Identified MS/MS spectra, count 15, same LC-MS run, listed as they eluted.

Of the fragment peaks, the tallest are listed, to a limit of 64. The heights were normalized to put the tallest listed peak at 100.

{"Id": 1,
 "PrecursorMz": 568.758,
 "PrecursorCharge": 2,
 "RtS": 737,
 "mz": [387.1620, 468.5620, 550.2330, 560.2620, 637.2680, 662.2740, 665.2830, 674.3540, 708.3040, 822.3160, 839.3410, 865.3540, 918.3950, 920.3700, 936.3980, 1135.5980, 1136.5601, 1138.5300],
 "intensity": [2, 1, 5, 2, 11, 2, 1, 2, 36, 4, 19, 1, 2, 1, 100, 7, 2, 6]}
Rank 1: SIPMASC[+57.0215]TNR
Estimated probability: 99%
Mods: carbamidomethylation on C7
Bond coverage: 5 of 9
Protein: Glutamate-rich WD repeat-containing protein 1 (PDIGIT_LOCUS14120, A0A9W4UV53)
What each peak is: {"550.2330": "y4", "637.2680": "y5", "708.3040": "y6", "839.3410": "y7", "936.3980": "y8", "822.3160": "y7-NH3", "918.3950": "y8-H2O"}

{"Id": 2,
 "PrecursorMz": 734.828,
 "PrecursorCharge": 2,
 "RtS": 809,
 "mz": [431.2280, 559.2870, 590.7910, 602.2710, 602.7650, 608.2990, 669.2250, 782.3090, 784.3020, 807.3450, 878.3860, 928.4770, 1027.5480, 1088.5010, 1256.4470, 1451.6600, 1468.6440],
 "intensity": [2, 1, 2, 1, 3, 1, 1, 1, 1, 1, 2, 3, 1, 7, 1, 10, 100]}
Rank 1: [+42.0106]-MDDHQLQQQQR
Estimated probability: 90%
Mods: acetylation on the N-terminus
Bond coverage: 4 of 10
Protein: DASH complex subunit DAD1 (PDIGIT_LOCUS1814, A0A9W4XKV0)
What each peak is: {"559.2870": "y4", "590.7910": "y9(2+)", "669.2250": "b5", "782.3090": "b6", "1468.6440": "p"}

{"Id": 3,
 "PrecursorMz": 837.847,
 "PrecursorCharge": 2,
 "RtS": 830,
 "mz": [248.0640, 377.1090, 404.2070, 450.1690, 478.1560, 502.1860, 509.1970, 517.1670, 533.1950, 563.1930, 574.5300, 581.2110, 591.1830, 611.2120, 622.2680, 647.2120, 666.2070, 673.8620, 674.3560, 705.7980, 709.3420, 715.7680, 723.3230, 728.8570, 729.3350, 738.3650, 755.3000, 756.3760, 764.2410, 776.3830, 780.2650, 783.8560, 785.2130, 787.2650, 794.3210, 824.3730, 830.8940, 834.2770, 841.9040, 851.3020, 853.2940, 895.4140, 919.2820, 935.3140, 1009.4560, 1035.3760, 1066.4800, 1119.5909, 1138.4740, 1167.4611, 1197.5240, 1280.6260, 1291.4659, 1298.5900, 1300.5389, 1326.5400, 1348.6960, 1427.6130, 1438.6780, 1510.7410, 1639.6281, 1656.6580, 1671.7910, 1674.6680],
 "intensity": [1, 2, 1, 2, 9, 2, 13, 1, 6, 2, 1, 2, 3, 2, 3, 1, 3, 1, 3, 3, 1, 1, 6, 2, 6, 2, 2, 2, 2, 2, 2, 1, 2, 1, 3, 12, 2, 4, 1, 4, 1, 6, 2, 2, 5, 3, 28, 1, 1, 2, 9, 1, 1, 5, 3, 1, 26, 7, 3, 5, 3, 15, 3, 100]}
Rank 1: SC[+57.0215]ETMGNATTIC[+57.0215]SDK
Estimated probability: 90%
Mods: carbamidomethylation on C2 and carbamidomethylation on C12
Bond coverage: 10 of 14
Protein: Calcium-transporting ATPase (PDIGIT_LOCUS1815, A0A9W4XQC6)
What each peak is: {"509.1970": "y4", "723.3230": "y6", "824.3730": "y7", "895.4140": "y8", "1009.4560": "y9", "1066.4800": "y10", "1197.5240": "y11", "1298.5900": "y12", "1427.6130": "y13", "794.3210": "y14(2+)", "248.0640": "b2", "377.1090": "b3", "478.1560": "b4", "666.2070": "b6", "780.2650": "b7", "851.3020": "b8", "705.7980": "y13-NH3(2+)", "591.1830": "b5-H2O", "834.2770": "b8-NH3", "935.3140": "b9-NH3", "1035.3760": "b10-H2O", "1674.6680": "p"}

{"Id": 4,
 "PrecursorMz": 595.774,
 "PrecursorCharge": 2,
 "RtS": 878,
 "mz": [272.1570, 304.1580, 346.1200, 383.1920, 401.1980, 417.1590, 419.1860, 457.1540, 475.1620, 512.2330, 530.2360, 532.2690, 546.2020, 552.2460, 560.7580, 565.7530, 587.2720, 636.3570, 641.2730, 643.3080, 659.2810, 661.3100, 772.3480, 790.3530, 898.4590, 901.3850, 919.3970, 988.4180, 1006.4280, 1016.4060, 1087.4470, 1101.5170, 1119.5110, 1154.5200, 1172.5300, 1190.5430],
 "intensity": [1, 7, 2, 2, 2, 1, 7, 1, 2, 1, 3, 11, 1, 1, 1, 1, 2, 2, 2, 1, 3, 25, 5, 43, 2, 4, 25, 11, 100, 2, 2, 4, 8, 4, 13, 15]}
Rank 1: ALSEEEIDER
Estimated probability: 99%
Mods: none
Bond coverage: 8 of 9
Protein: Proteasome alpha-type subunits domain-containing protein (PDIGIT_LOCUS7254, A0A9W4UE19)
What each peak is: {"304.1580": "y2", "419.1860": "y3", "532.2690": "y4", "661.3100": "y5", "790.3530": "y6", "919.3970": "y7", "1006.4280": "y8", "1119.5110": "y9", "272.1570": "b3", "401.1980": "b4", "530.2360": "b5", "659.2810": "b6", "643.3080": "y5-H2O", "772.3480": "y6-H2O", "901.3850": "y7-H2O", "988.4180": "y8-H2O", "1101.5170": "y9-H2O", "383.1920": "b4-H2O", "512.2330": "b5-H2O", "641.2730": "b6-H2O", "587.2720": "p-NH3(2+)", "1190.5430": "p", "346.1200": "int. SEE", "475.1620": "int. SEEE"}

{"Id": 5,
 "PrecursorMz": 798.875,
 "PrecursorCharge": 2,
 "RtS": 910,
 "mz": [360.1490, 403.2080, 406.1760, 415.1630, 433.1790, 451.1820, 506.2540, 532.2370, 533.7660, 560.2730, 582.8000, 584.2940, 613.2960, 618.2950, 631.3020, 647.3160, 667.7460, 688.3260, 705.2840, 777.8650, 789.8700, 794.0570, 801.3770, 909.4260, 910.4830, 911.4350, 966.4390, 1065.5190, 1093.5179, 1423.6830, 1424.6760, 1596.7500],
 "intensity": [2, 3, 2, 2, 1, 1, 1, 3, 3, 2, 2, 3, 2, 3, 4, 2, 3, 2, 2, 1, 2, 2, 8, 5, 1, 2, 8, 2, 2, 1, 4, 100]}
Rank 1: ATMEVVGGPHNTPMR
Estimated probability: 99%
Mods: none
Bond coverage: 9 of 14
Protein: Uncharacterized protein (PDIGIT_LOCUS2728, A0A9W4U5K6)
What each peak is: {"403.2080": "y3", "618.2950": "y5", "909.4260": "y8", "966.4390": "y9", "1065.5190": "y10", "582.8000": "y11(2+)", "647.3160": "y12(2+)", "1424.6760": "y13", "433.1790": "b4", "532.2370": "b5", "631.3020": "b6", "688.3260": "b7", "1093.5179": "b11", "415.1630": "b4-H2O", "613.2960": "b6-H2O", "789.8700": "p-H2O(2+)", "1596.7500": "p", "406.1760": "int. GPHN"}

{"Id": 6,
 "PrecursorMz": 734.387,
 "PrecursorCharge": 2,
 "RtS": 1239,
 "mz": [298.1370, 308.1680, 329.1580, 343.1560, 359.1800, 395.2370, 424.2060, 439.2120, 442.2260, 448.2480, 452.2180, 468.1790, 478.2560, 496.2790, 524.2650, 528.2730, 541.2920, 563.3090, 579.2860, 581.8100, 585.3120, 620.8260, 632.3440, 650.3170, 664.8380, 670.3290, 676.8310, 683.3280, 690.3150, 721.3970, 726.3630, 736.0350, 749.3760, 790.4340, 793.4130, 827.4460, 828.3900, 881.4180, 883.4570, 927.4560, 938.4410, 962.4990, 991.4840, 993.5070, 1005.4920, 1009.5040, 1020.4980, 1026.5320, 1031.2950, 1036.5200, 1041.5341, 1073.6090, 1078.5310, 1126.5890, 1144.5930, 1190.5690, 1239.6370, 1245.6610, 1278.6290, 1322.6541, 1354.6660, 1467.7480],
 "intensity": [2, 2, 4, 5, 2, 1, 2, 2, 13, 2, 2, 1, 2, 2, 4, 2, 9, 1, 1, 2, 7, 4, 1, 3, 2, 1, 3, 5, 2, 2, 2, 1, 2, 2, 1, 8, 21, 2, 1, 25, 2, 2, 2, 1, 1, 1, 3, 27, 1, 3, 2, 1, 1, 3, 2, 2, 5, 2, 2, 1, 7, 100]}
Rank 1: LDNVVVNEHGIMK
Estimated probability: 90%
Mods: none
Bond coverage: 8 of 12
Protein: non-specific serine/threonine protein kinase (PDIGIT_LOCUS5588, A0A9W4UDZ9)
What each peak is: {"448.2480": "y4", "585.3120": "y5", "828.3900": "y7", "927.4560": "y8", "1026.5320": "y9", "563.3090": "y10(2+)", "1239.6370": "y11", "1354.6660": "y12", "343.1560": "b3", "442.2260": "b4", "541.2920": "b5", "883.4570": "b8", "1020.4980": "b9", "1009.5040": "y9-NH3", "524.2650": "b5-NH3", "1467.7480": "p", "308.1680": "int. HGI"}

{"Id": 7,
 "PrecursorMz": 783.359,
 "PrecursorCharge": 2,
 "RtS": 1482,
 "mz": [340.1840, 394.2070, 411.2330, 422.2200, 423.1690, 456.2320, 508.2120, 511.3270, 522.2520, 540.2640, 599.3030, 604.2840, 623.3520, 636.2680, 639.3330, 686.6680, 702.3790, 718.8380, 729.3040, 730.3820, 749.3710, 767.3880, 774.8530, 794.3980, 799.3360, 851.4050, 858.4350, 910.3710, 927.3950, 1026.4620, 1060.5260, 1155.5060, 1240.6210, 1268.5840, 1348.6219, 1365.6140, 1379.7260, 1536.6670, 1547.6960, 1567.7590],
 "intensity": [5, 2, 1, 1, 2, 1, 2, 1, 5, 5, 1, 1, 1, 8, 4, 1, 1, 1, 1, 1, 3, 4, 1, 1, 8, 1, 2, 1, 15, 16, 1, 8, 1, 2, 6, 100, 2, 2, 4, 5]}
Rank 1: EAPLEVQYQSDMR
Estimated probability: 99%
Mods: none
Bond coverage: 8 of 12
Protein: Uncharacterized protein (PDIGIT_LOCUS10956, A0A9W4UN05)
What each peak is: {"508.2120": "y4", "636.2680": "y5", "799.3360": "y6", "927.3950": "y7", "1026.4620": "y8", "1155.5060": "y9", "1268.5840": "y10", "718.8380": "y12(2+)", "540.2640": "b5", "639.3330": "b6", "767.3880": "b7", "910.3710": "y7-NH3", "1348.6219": "y11-NH3", "522.2520": "b5-H2O", "749.3710": "b7-H2O", "774.8530": "p-NH3(2+)", "340.1840": "int. PLE"}

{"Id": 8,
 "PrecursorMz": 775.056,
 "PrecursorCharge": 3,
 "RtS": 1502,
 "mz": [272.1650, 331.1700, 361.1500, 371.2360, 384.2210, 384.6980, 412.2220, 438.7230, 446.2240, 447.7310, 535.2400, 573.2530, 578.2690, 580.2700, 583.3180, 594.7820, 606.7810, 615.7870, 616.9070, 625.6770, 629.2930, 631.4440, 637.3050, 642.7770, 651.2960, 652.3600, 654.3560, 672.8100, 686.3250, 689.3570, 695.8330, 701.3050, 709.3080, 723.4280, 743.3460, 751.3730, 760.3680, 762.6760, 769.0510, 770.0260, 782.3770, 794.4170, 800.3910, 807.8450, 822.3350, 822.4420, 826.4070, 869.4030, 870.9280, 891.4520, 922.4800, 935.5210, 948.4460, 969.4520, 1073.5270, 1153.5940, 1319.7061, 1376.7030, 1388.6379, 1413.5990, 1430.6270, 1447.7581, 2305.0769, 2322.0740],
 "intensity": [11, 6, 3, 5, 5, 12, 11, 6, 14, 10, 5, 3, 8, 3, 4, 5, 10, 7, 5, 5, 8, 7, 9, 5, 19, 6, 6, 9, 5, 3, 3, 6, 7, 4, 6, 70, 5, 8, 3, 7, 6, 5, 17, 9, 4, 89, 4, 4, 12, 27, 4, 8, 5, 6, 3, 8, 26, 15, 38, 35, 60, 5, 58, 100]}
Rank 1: QSQHVPGAAAGPATDLPAAPDVPR
Estimated probability: 90%
Mods: none
Bond coverage: 8 of 23
Protein: PhoD-like phosphatase domain-containing protein (PDIGIT_LOCUS2049, A0A9W4U7C8)
What each peak is: {"371.2360": "y3", "583.3180": "y5", "654.3560": "y6", "822.4420": "y8", "935.5210": "y9", "1319.7061": "y13", "1376.7030": "y14", "1447.7581": "y15", "438.7230": "b9(2+)", "1388.6379": "b15", "751.3730": "b16(2+)", "870.9280": "b19(2+)", "686.3250": "b15-NH3(2+)", "826.4070": "b18-H2O(2+)", "769.0510": "p-H2O(3+)"}

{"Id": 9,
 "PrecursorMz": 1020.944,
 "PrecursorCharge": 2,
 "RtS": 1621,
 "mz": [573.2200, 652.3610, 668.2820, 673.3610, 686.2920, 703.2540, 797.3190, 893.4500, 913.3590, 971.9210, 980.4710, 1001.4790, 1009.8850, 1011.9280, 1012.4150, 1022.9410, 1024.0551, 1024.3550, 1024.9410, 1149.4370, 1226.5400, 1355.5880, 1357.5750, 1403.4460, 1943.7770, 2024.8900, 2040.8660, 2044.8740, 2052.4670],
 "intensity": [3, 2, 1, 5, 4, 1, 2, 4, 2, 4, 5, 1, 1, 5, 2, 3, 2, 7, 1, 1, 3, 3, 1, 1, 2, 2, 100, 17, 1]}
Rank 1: ENAEELEDMSGYGNVGGAAK
Estimated probability: 90%
Mods: none
Bond coverage: 6 of 19
Protein: DUF726-domain-containing protein (PDIGIT_LOCUS1792, A0A9W4U3V8)
What each peak is: {"673.3610": "y8", "893.4500": "y10", "980.4710": "y11", "1226.5400": "y13", "1355.5880": "y14", "573.2200": "b5", "686.2920": "b6", "668.2820": "b6-H2O", "797.3190": "b7-H2O", "913.3590": "b8-NH3", "1011.9280": "p-H2O(2+)", "1012.4150": "p-NH3(2+)", "2040.8660": "p"}

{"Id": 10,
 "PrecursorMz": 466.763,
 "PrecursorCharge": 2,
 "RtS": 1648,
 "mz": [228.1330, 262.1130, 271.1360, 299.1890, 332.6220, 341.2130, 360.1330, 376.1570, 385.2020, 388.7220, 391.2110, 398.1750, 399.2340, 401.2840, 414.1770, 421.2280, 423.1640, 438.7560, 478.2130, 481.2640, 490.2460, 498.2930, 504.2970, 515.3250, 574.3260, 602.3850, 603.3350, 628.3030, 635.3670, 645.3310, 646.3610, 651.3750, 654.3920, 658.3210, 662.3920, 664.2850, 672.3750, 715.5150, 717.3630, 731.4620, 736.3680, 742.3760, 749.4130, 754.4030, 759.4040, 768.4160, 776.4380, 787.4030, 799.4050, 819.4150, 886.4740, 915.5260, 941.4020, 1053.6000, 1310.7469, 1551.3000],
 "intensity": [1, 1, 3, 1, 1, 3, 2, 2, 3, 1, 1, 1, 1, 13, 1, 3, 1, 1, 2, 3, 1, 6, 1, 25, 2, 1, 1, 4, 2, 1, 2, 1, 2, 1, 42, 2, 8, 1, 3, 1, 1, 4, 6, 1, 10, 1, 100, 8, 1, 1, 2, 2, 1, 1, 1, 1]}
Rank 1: GVNFNIIR
Estimated probability: 99%
Mods: none
Bond coverage: 5 of 7
Protein: 3-isopropylmalate dehydrogenase (PDIGIT_LOCUS9710, A0A9W4XT36)
What each peak is: {"401.2840": "y3", "515.3250": "y4", "662.3920": "y5", "776.4380": "y6", "388.7220": "y6(2+)", "271.1360": "b3", "645.3310": "b6", "498.2930": "y4-NH3", "759.4040": "y6-NH3", "628.3030": "b6-NH3", "228.1330": "int. NI", "341.2130": "int. NII", "376.1570": "int. NFN"}

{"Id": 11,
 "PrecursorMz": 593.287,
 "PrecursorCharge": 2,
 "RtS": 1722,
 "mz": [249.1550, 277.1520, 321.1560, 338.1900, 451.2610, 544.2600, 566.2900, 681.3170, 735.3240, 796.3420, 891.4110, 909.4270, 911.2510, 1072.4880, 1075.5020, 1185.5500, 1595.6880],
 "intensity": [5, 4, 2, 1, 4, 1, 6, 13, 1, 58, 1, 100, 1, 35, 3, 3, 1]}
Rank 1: IYIDDDLYR
Estimated probability: 99%
Mods: none
Bond coverage: 6 of 8
Protein: Tail specific protease domain-containing protein (PDIGIT_LOCUS6652, A0A9W4XIW2)
What each peak is: {"451.2610": "y3", "566.2900": "y4", "681.3170": "y5", "796.3420": "y6", "909.4270": "y7", "1072.4880": "y8", "277.1520": "b2", "321.1560": "y2-NH3", "891.4110": "y7-H2O", "249.1550": "a2"}

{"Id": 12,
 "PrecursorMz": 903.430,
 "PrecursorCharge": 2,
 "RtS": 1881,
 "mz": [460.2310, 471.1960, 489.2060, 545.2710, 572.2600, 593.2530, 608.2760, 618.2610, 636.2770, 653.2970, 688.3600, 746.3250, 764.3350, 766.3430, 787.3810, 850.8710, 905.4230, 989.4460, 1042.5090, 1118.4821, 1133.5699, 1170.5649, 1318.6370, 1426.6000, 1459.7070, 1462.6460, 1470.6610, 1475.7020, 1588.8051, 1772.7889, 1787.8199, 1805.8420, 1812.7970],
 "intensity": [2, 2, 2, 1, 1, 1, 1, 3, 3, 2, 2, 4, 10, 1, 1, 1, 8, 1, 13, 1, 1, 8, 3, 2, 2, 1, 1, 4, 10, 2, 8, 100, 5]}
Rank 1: GC[+57.0215]IGTFQPQELDDGLR
Estimated probability: 90%
Mods: carbamidomethylation on C2
Bond coverage: 6 of 15
Protein: AMMECR1 domain-containing protein (PDIGIT_LOCUS11547, A0A9W4XNH7)
What each peak is: {"688.3600": "y6", "1042.5090": "y9", "1170.5649": "y10", "1475.7020": "y13", "489.2060": "b5", "636.2770": "b6", "764.3350": "b7", "989.4460": "b9", "1118.4821": "b10", "471.1960": "b5-H2O", "618.2610": "b6-H2O", "746.3250": "b7-H2O", "1805.8420": "p"}

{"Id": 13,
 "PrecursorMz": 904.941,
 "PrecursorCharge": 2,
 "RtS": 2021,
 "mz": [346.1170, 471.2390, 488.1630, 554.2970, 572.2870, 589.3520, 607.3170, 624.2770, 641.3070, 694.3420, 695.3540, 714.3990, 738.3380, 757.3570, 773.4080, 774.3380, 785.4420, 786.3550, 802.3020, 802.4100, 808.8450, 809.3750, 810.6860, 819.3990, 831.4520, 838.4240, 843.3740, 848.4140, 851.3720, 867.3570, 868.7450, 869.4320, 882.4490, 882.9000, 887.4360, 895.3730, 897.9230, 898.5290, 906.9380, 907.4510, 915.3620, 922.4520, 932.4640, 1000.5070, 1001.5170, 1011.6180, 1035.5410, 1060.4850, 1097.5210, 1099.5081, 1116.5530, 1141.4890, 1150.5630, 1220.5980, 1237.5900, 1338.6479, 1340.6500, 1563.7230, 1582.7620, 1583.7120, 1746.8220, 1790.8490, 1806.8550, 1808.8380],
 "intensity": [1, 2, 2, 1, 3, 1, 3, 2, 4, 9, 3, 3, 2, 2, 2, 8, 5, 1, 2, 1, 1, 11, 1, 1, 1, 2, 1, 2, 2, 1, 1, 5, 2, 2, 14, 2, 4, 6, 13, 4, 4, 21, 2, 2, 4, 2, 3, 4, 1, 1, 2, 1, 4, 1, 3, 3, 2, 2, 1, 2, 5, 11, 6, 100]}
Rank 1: LLDETSDIIDSPTFSR
Estimated probability: 99%
Mods: none
Bond coverage: 9 of 15
Protein: Peroxin-3 (PDIGIT_LOCUS6645, A0A9W4UEL7)
What each peak is: {"607.3170": "y5", "694.3420": "y6", "809.3750": "y7", "922.4520": "y8", "1035.5410": "y9", "1150.5630": "y10", "1237.5900": "y11", "1338.6479": "y12", "848.4140": "y15(2+)", "471.2390": "b4", "572.2870": "b5", "774.3380": "b7", "887.4360": "b8", "1000.5070": "b9", "1220.5980": "y11-NH3", "641.3070": "b6-H2O", "869.4320": "b8-H2O", "1097.5210": "b10-H2O"}

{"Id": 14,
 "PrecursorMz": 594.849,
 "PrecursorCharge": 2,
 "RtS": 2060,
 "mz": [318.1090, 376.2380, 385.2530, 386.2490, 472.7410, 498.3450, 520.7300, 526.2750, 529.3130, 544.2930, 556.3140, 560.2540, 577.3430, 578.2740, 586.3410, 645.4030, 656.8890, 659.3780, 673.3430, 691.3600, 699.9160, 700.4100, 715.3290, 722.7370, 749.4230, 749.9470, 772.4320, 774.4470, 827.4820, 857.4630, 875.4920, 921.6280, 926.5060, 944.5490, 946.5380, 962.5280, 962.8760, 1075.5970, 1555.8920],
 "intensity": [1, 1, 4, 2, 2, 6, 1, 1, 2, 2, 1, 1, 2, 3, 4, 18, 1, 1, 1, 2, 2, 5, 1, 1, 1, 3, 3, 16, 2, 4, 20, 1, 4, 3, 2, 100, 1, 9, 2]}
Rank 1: IISTEFLPLR
Estimated probability: 99%
Mods: none
Bond coverage: 7 of 9
Protein: SAC domain-containing protein (PDIGIT_LOCUS9223, A0A9W4UJP4)
What each peak is: {"385.2530": "y3", "645.4030": "y5", "774.4470": "y6", "875.4920": "y7", "962.5280": "y8", "1075.5970": "y9", "544.2930": "b5", "691.3600": "b6", "586.3410": "p-NH3(2+)"}

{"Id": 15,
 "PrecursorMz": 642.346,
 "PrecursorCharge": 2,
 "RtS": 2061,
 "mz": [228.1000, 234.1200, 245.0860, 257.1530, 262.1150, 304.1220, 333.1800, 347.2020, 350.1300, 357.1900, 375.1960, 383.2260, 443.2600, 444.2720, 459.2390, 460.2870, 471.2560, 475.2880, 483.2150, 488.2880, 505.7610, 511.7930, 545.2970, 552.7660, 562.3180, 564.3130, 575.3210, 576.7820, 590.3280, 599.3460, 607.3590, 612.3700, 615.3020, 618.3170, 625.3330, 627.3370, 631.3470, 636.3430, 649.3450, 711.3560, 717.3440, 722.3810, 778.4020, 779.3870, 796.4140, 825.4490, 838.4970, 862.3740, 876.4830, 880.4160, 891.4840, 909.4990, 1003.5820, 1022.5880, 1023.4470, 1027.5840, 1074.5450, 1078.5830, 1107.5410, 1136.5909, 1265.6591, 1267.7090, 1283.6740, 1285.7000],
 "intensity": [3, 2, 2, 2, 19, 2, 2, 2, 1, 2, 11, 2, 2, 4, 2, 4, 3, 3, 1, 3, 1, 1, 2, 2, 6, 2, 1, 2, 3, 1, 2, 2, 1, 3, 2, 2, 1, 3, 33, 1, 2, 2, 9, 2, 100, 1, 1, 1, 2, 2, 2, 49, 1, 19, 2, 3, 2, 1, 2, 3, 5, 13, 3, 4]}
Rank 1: FNLLFSSSLQK
Estimated probability: 99%
Mods: none
Bond coverage: 6 of 10
Protein: DUF410-domain-containing protein (PDIGIT_LOCUS6906, A0A9W4UDD6)
What each peak is: {"475.2880": "y4", "562.3180": "y5", "649.3450": "y6", "796.4140": "y7", "909.4990": "y8", "1022.5880": "y9", "511.7930": "y9(2+)", "262.1150": "b2", "375.1960": "b3", "488.2880": "b4", "722.3810": "b6", "545.2970": "y5-NH3", "631.3470": "y6-H2O", "778.4020": "y7-H2O", "779.3870": "y7-NH3", "891.4840": "y8-H2O", "245.0860": "b2-NH3", "357.1900": "b3-H2O", "471.2560": "b4-NH3", "618.3170": "b5-NH3", "234.1200": "a2", "347.2020": "a3", "460.2870": "a4"}

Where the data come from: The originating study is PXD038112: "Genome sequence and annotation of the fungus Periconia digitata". The sample was taken from Periconia digitata. Sample details: strain: Y3 (CNCM I-4278); material: mycelium. Digestion of the proteins employed trypsin. Instrument of acquisition: timsTOF Pro.